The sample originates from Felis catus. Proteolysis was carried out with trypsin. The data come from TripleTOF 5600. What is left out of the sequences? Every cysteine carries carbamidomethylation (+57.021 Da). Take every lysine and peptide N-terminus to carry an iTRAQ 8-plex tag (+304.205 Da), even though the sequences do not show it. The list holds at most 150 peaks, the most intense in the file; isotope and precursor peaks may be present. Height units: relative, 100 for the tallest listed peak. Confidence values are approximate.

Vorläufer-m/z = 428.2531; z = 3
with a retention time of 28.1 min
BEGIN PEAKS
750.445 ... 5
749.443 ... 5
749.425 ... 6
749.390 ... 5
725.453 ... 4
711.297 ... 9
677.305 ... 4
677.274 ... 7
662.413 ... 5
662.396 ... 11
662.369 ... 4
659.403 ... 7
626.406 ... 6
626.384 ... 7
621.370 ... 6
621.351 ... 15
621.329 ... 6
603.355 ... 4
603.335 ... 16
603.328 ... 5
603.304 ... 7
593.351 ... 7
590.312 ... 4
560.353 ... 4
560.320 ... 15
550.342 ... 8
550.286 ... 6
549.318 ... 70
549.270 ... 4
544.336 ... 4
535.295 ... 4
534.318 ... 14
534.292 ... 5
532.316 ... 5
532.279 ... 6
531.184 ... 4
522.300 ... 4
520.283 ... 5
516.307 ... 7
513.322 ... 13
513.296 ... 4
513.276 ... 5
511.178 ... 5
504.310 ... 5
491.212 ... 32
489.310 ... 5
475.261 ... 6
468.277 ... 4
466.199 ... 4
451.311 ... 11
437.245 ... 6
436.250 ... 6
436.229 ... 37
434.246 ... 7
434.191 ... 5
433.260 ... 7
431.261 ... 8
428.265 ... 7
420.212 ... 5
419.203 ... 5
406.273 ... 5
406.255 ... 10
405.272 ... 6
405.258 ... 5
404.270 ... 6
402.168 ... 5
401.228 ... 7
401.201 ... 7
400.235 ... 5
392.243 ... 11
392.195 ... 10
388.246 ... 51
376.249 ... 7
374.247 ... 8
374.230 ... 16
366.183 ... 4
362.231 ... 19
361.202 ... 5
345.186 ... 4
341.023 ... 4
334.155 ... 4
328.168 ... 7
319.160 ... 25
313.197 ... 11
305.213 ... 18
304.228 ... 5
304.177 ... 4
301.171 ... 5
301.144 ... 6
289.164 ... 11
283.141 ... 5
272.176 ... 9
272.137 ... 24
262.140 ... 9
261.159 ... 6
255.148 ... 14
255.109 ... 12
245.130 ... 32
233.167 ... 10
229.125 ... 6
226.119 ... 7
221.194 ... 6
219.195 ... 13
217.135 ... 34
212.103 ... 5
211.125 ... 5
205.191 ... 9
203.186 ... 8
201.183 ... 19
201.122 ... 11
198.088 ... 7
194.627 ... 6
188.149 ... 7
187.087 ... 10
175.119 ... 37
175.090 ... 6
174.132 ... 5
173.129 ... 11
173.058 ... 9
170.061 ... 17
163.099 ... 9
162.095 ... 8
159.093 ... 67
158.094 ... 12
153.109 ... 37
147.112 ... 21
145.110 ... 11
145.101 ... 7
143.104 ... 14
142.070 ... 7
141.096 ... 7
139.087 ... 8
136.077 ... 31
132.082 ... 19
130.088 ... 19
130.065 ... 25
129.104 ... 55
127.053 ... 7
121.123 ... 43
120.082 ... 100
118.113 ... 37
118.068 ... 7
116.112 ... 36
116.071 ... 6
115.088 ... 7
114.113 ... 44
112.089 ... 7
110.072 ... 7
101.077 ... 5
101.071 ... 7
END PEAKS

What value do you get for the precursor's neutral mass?
A neutral mass of 1281.737 Da follows from (m/z − 1.00728) × 3.

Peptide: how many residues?
8 residues.

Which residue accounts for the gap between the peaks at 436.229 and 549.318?
The interval measures 113.089 and matches leucine or isoleucine (L/I), residue mass 113.084.

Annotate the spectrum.
y1	175.119
y2	289.164
y3	436.229
y4	549.318
y5	662.396
y6	749.425
b1	406.255
b2	534.318
b3	621.351
y1-NH3	158.094
y2-NH3	272.137
y3-NH3	419.203
y4-NH3	532.279
b2-H2O	516.307
b3-H2O	603.335
a3	593.351
Q immonium	101.071
tag ion	305.213
tag reporter	114.113
tag reporter	116.112
tag reporter	118.113
tag reporter	121.123

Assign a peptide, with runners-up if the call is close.
1. TQSILFNR | 0.90

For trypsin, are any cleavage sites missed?
Zero missed sites.

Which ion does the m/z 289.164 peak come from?
You are looking at y2 at m/z 289.164, which corresponds to the last 2 residues (NR), charge 1+.

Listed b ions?
b1, b2 and b3.

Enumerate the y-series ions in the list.
y1, y2, y3, y4, y5 and y6.